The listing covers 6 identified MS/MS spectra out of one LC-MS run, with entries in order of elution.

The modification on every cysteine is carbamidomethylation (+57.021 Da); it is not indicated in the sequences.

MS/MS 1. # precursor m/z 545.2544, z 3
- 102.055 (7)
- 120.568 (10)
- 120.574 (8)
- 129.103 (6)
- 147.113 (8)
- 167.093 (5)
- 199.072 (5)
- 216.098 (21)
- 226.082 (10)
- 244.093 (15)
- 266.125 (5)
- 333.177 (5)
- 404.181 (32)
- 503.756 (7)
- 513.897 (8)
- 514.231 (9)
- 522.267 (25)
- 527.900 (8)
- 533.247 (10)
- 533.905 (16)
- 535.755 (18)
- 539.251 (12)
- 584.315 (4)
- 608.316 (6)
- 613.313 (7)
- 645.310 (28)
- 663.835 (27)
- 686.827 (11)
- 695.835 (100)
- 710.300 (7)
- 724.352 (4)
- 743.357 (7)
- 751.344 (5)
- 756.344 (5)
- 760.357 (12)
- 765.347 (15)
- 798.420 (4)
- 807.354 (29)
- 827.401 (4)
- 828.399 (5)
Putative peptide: NETGRPATPTM[Oxidation]EADK
Match probability: 0.99
Modifications: oxidation on M11
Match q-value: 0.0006
Species: Caenorhabditis elegans
Stretches of unproven order: G4-T8, T10-E12, A13-D14
Ion assignments:
- 102.055 (7) <E immonium>
- 120.568 (10) <n/a>
- 120.574 (8) <n/a>
- 129.103 (6) <y1-H2O>
- 147.113 (8) <y1>
- 167.093 (5) <y3^2+>
- 199.072 (5) <n/a>
- 216.098 (21) <a2>
- 226.082 (10) <b2-H2O>
- 244.093 (15) <b2>
- 266.125 (5) <n/a>
- 333.177 (5) <y3>
- 404.181 (32) <y7^2+>
- 503.756 (7) <n/a>
- 513.897 (8) <n/a>
- 514.231 (9) <n/a>
- 522.267 (25) <n/a>
- 527.900 (8) <n/a>
- 533.247 (10) <n/a>
- 533.905 (16) <n/a>
- 535.755 (18) <n/a>
- 539.251 (12) <precursor-H2O^3+>
- 584.315 (4) <n/a>
- 608.316 (6) <n/a>
- 613.313 (7) <y12-CH4SO^2+>
- 645.310 (28) <y12^2+>
- 663.835 (27) <y13-CH4SO^2+>
- 686.827 (11) <y13-H2O^2+>
- 695.835 (100) <y13^2+>
- 710.300 (7) <y6>
- 724.352 (4) <n/a>
- 743.357 (7) <y7-CH4SO>
- 751.344 (5) <y14-H2O^2+>
- 756.344 (5) <n/a>
- 760.357 (12) <y14^2+>
- 765.347 (15) <n/a>
- 798.420 (4) <n/a>
- 807.354 (29) <y7>
- 827.401 (4) <b8>
- 828.399 (5) <n/a>

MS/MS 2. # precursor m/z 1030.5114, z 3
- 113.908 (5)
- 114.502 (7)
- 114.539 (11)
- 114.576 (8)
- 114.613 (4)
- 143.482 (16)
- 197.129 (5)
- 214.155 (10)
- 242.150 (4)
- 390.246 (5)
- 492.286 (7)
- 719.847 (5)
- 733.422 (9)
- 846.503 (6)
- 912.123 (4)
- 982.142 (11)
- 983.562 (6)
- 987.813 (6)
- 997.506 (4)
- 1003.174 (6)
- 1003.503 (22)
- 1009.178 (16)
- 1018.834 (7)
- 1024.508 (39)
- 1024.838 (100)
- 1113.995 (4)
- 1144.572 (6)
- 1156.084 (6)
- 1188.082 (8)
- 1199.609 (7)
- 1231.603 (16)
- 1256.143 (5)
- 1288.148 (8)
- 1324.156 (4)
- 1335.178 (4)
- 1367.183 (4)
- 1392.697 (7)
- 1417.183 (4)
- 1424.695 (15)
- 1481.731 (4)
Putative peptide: QIDSALSSGTVM[Oxidation]RDSNGEEIHLTLESRK
Match probability: 0.90
Modifications: oxidation on M12
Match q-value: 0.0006
Species: Caenorhabditis elegans
Stretches of unproven order: Q1-I2, S4-A5, G9-I20, T23-E25, S26-K28
Ion assignments:
- 113.908 (5) <n/a>
- 114.502 (7) <n/a>
- 114.539 (11) <n/a>
- 114.576 (8) <n/a>
- 114.613 (4) <n/a>
- 143.482 (16) <n/a>
- 197.129 (5) <n/a>
- 214.155 (10) <a2>
- 242.150 (4) <b2>
- 390.246 (5) <y3>
- 492.286 (7) <y8^2+>
- 719.847 (5) <n/a>
- 733.422 (9) <y6>
- 846.503 (6) <y7>
- 912.123 (4) <n/a>
- 982.142 (11) <n/a>
- 983.562 (6) <y8>
- 987.813 (6) <n/a>
- 997.506 (4) <n/a>
- 1003.174 (6) <n/a>
- 1003.503 (22) <n/a>
- 1009.178 (16) <precursor-CH4SO^3+>
- 1018.834 (7) <n/a>
- 1024.508 (39) <precursor-H2O^3+>
- 1024.838 (100) <precursor-NH3^3+>
- 1113.995 (4) <b21-NH3^2+>
- 1144.572 (6) <y20^2+>
- 1156.084 (6) <y21-CH4SO^2+>
- 1188.082 (8) <y21^2+>
- 1199.609 (7) <y22-CH4SO^2+>
- 1231.603 (16) <y22^2+>
- 1256.143 (5) <y23-CH4SO^2+>
- 1288.148 (8) <y23^2+>
- 1324.156 (4) <n/a>
- 1335.178 (4) <y25-CH4SO^2+>
- 1367.183 (4) <y25^2+>
- 1392.697 (7) <y26-CH4SO^2+>
- 1417.183 (4) <n/a>
- 1424.695 (15) <y26^2+>
- 1481.731 (4) <n/a>

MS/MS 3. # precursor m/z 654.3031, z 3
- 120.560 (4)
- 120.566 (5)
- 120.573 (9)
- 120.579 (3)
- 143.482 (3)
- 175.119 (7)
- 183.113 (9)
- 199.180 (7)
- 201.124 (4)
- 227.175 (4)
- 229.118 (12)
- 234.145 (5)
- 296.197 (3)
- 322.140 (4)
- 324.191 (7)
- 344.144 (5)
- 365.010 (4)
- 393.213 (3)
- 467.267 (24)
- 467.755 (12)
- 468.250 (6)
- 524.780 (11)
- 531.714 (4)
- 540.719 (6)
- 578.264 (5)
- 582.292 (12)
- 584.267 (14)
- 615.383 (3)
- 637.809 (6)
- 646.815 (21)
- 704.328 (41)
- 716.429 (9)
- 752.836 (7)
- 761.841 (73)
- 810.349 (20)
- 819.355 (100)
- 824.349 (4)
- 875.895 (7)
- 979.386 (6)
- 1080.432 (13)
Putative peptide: [Gln->pyro-Glu]-QVLDDDEDDGFRSTPLR
Match probability: 0.99
Modifications: cyclisation to pyroglutamate on the N-terminus
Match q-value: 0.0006
Species: Caenorhabditis elegans
Stretches of unproven order: Q1-V2, G10-L16
Ion assignments:
- 120.560 (4) <n/a>
- 120.566 (5) <n/a>
- 120.573 (9) <n/a>
- 120.579 (3) <n/a>
- 143.482 (3) <n/a>
- 175.119 (7) <y1>
- 183.113 (9) <a2>
- 199.180 (7) <n/a>
- 201.124 (4) <internal LD-CO>
- 227.175 (4) <n/a>
- 229.118 (12) <internal LD>
- 234.145 (5) <n/a>
- 296.197 (3) <a3>
- 322.140 (4) <n/a>
- 324.191 (7) <b3>
- 344.144 (5) <internal LDD>
- 365.010 (4) <n/a>
- 393.213 (3) <n/a>
- 467.267 (24) <y8^2+>
- 467.755 (12) <n/a>
- 468.250 (6) <n/a>
- 524.780 (11) <y9^2+>
- 531.714 (4) <n/a>
- 540.719 (6) <n/a>
- 578.264 (5) <n/a>
- 582.292 (12) <y10^2+>
- 584.267 (14) <y15^3+>
- 615.383 (3) <n/a>
- 637.809 (6) <y11-H2O^2+>
- 646.815 (21) <y11^2+>
- 704.328 (41) <y12^2+>
- 716.429 (9) <n/a>
- 752.836 (7) <y13-H2O^2+>
- 761.841 (73) <y13^2+>
- 810.349 (20) <y14-H2O^2+>
- 819.355 (100) <y14^2+>
- 824.349 (4) <n/a>
- 875.895 (7) <y15^2+>
- 979.386 (6) <n/a>
- 1080.432 (13) <n/a>

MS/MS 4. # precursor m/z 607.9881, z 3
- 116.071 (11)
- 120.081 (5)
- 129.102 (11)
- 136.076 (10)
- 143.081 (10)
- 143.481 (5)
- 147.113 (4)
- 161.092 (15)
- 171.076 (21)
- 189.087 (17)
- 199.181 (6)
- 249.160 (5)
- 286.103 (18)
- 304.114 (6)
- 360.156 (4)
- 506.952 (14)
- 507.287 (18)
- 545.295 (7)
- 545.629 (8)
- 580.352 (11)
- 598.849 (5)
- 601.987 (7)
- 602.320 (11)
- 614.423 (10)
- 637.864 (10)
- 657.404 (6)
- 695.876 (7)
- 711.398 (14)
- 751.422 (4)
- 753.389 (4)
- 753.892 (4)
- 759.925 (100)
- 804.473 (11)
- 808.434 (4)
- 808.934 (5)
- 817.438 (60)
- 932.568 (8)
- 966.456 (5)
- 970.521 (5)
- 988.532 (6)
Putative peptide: STDPFDGGIKFSVRPAK
Match probability: 0.99
Modifications: none
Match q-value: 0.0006
Species: Caenorhabditis elegans
Stretches of unproven order: S1-T2, G7-I9, S12-A16
Ion assignments:
- 116.071 (11) <n/a>
- 120.081 (5) <F immonium>
- 129.102 (11) <y1-H2O>
- 136.076 (10) <n/a>
- 143.081 (10) <n/a>
- 143.481 (5) <n/a>
- 147.113 (4) <y1>
- 161.092 (15) <a2>
- 171.076 (21) <b2-H2O>
- 189.087 (17) <b2>
- 199.181 (6) <n/a>
- 249.160 (5) <n/a>
- 286.103 (18) <b3-H2O>
- 304.114 (6) <b3>
- 360.156 (4) <internal DPF>
- 506.952 (14) <y14^3+>
- 507.287 (18) <y14^3+ isotope>
- 545.295 (7) <y15^3+>
- 545.629 (8) <y15^3+ isotope>
- 580.352 (11) <y11^2+>
- 598.849 (5) <n/a>
- 601.987 (7) <precursor-H2O^3+>
- 602.320 (11) <precursor-H2O^3+ isotope>
- 614.423 (10) <n/a>
- 637.864 (10) <y12^2+>
- 657.404 (6) <y6>
- 695.876 (7) <n/a>
- 711.398 (14) <y13^2+>
- 751.422 (4) <n/a>
- 753.389 (4) <n/a>
- 753.892 (4) <n/a>
- 759.925 (100) <y14^2+>
- 804.473 (11) <y7>
- 808.434 (4) <y15-H2O^2+>
- 808.934 (5) <y15-H2O^2+ isotope>
- 817.438 (60) <y15^2+>
- 932.568 (8) <y8>
- 966.456 (5) <n/a>
- 970.521 (5) <n/a>
- 988.532 (6) <n/a>

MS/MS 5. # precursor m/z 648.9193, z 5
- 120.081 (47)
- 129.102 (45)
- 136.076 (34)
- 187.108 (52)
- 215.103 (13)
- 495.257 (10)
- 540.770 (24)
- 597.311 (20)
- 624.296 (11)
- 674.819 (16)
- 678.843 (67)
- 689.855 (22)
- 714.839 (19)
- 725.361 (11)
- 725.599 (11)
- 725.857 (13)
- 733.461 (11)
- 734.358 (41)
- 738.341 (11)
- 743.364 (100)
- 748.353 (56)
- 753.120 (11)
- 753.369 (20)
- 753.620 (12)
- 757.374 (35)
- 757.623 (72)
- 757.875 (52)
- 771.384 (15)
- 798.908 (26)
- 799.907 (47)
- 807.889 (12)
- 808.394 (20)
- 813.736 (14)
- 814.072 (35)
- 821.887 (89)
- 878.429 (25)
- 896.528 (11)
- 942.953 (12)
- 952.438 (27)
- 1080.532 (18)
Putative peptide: DVKPM[Oxidation]SQQFRDFFIEYLKDVNENYAK
Match probability: 0.99
Modifications: oxidation on M5
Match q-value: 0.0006
Species: Caenorhabditis elegans
Stretches of unproven order: D1-V2, K3-Q7, Q8-D11, D19-V20, N23-K26
Ion assignments:
- 120.081 (47) <F immonium>
- 129.102 (45) <y1-H2O>
- 136.076 (34) <Y immonium>
- 187.108 (52) <a2>
- 215.103 (13) <b2>
- 495.257 (10) <y4>
- 540.770 (24) <y9^2+>
- 597.311 (20) <y10^2+>
- 624.296 (11) <y5>
- 674.819 (16) <b11^2+>
- 678.843 (67) <y11^2+>
- 689.855 (22) <n/a>
- 714.839 (19) <n/a>
- 725.361 (11) <n/a>
- 725.599 (11) <n/a>
- 725.857 (13) <n/a>
- 733.461 (11) <n/a>
- 734.358 (41) <y12-H2O^2+>
- 738.341 (11) <y6>
- 743.364 (100) <y12^2+>
- 748.353 (56) <b12^2+>
- 753.120 (11) <n/a>
- 753.369 (20) <n/a>
- 753.620 (12) <n/a>
- 757.374 (35) <n/a>
- 757.623 (72) <n/a>
- 757.875 (52) <n/a>
- 771.384 (15) <n/a>
- 798.908 (26) <n/a>
- 799.907 (47) <y13^2+>
- 807.889 (12) <n/a>
- 808.394 (20) <n/a>
- 813.736 (14) <y19^3+>
- 814.072 (35) <y19^3+ isotope>
- 821.887 (89) <b13^2+>
- 878.429 (25) <b14^2+>
- 896.528 (11) <n/a>
- 942.953 (12) <b15^2+>
- 952.438 (27) <y8>
- 1080.532 (18) <y9>

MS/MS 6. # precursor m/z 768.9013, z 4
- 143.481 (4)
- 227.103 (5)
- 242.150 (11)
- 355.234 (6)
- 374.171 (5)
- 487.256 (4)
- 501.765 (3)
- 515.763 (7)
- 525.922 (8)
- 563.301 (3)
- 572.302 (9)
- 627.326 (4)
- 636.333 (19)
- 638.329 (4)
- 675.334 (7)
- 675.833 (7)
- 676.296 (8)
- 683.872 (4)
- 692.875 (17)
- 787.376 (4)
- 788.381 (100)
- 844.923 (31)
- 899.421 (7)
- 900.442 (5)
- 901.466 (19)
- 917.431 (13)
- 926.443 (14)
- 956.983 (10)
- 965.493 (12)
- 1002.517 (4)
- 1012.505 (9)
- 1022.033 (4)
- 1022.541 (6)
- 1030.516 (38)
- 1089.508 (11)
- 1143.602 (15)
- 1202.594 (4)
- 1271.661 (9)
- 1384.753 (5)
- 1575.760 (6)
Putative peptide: ELNSRTDTIIQLLPEFLYHLSNGNER
Match probability: 0.90
Modifications: none
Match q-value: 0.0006
Species: Caenorhabditis elegans
Stretches of unproven order: E1-T8, P14-E15, H19-L20, S21-R26
Ion assignments:
- 143.481 (4) <n/a>
- 227.103 (5) <internal PE>
- 242.150 (11) <internal IQ>
- 355.234 (6) <internal IIQ>
- 374.171 (5) <internal PEF>
- 487.256 (4) <internal LPEF>
- 501.765 (3) <n/a>
- 515.763 (7) <b9^2+>
- 525.922 (8) <y13^3+>
- 563.301 (3) <b10-H2O^2+>
- 572.302 (9) <b10^2+>
- 627.326 (4) <b11-H2O^2+>
- 636.333 (19) <b11^2+>
- 638.329 (4) <n/a>
- 675.334 (7) <y11^2+>
- 675.833 (7) <y11^2+ isotope>
- 676.296 (8) <y6>
- 683.872 (4) <b12-H2O^2+>
- 692.875 (17) <b12^2+>
- 787.376 (4) <internal PEFLYH>
- 788.381 (100) <y13^2+>
- 844.923 (31) <y14^2+>
- 899.421 (7) <b8-H2O>
- 900.442 (5) <n/a>
- 901.466 (19) <y15^2+>
- 917.431 (13) <b8>
- 926.443 (14) <y8>
- 956.983 (10) <y16-NH3^2+>
- 965.493 (12) <y16^2+>
- 1002.517 (4) <a9>
- 1012.505 (9) <b9-H2O>
- 1022.033 (4) <y17^2+>
- 1022.541 (6) <y17^2+ isotope>
- 1030.516 (38) <b9>
- 1089.508 (11) <y9>
- 1143.602 (15) <b10>
- 1202.594 (4) <y10>
- 1271.661 (9) <b11>
- 1384.753 (5) <b12>
- 1575.760 (6) <y13>

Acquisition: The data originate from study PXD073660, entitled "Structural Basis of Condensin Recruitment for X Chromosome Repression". The sample material stems from Caenorhabditis elegans. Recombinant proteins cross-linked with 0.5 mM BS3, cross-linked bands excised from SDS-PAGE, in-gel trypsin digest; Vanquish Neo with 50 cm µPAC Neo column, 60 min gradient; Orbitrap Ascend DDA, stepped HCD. Sample details: treatment: BS3 cross-linking; dose: 0.5 mM BS3; extract: in-gel trypsin digest of cross-linked bands. Protease: trypsin. The instrument in this experiment was Orbitrap Ascend.